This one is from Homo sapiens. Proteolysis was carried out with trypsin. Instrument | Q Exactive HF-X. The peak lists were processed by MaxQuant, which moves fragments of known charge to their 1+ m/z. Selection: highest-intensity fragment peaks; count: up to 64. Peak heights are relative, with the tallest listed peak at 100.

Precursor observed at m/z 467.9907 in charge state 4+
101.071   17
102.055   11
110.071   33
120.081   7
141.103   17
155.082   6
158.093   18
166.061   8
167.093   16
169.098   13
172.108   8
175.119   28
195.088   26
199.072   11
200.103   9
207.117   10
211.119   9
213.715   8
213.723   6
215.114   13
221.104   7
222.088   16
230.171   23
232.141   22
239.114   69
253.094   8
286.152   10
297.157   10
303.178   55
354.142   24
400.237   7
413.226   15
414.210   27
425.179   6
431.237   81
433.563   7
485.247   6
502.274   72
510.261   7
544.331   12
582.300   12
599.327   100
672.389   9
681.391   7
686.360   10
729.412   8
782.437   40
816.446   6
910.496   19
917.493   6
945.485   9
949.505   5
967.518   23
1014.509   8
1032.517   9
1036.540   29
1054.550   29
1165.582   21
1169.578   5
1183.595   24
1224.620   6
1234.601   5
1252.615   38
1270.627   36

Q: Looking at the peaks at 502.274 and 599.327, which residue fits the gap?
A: Subtraction gives 97.053, which matches the residue mass of proline (P) (97.053).

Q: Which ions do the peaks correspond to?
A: 175.119 y1 +R, 232.141 y2 +G, 303.178 y3 +A, 431.237 y4 +Q, 502.274 y5 +A, 599.327 y6 +P, 686.360 y7 +S, 239.114 b2 +TH, 354.142 b3 +D, 425.179 b4 +A, 782.437 b5 +K(+229.16), 910.496 b6 +Q, 967.518 b7 +G, 1054.550 b8 +S, 1183.595 b9 +E, 1270.627 b10 +S, 158.093 y1-NH3, 215.114 y2-NH3, 286.152 y3-NH3, 413.226 y4-H2O, 414.210 y4-NH3, 485.247 y5-NH3, 582.300 y6-NH3, 221.104 b2-H2O, 949.505 b7-H2O, 1036.540 b8-H2O, 1165.582 b9-H2O, 1252.615 b10-H2O, 211.119 a2, 141.103 PA-CO internal, 169.098 PA internal, 172.108 AQ-CO internal, 200.103 AQ internal, 253.094 HD internal, 297.157 PAQ internal, 544.331 DAK(+229.16) internal, 672.389 DAK(+229.16)Q internal, 681.391 HDAK(+229.16) internal, 101.071 Q immonium, 102.055 E immonium, 110.071 H immonium, 230.171 whole tag

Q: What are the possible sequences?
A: THDAK(+229.16)QGSESPAQAGR [very strong, 99%]

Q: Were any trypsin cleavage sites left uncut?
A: 1, C-terminal to K5.